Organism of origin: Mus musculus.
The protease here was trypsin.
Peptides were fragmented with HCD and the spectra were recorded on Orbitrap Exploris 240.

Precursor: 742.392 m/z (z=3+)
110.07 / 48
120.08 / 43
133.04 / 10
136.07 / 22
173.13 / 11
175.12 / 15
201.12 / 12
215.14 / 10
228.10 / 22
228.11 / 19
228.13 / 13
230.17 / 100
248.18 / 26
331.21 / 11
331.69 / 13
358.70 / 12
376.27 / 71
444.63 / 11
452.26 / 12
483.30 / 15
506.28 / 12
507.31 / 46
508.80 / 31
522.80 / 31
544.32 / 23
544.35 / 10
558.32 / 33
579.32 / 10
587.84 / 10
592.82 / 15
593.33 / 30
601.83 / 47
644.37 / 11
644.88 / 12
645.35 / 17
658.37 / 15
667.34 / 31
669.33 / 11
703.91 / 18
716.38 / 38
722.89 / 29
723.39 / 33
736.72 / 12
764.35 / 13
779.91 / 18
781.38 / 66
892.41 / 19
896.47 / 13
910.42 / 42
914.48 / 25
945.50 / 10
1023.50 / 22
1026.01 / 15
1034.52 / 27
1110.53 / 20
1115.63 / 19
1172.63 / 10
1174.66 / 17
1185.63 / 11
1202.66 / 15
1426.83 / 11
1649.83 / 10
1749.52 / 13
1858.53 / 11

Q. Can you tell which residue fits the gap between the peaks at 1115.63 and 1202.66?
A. They sit 87.03 apart, and that matches serine (S) (residue mass 87.03).

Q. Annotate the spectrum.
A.
230.17,intact tag
376.27,y1+
781.38,y4+
601.83,b9++
507.31,y2+
120.08,immonium F
910.42,y5+
716.38,b4-NH3+
558.32,b8++
723.39,b11++ M+1
522.80,b7++
667.34,y3+
722.89,b11++
914.48,b6-NH3+
1023.50,y6+
1110.53,y7+
1115.63,b8+
892.41,y5-H2O+
779.91,b12++
645.35,b3-NH3+
1174.66,a9+
592.82,b9-H2O++
1202.66,b9+
658.37,b10++
764.35,y4-NH3+
331.69,b3++
358.70,b4-NH3++
736.72,precursor-NH3+++
506.28,b2+
201.12,int(SL)
331.21,a1+
173.13,int(SL-CO)
1185.63,b9-NH3+
133.04,immonium C(cam)
215.14,int(TL)

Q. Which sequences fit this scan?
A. (+229.16)-EFRAPTLASLENC(+57.02)MK(+229.16)
Chance of being right: 99%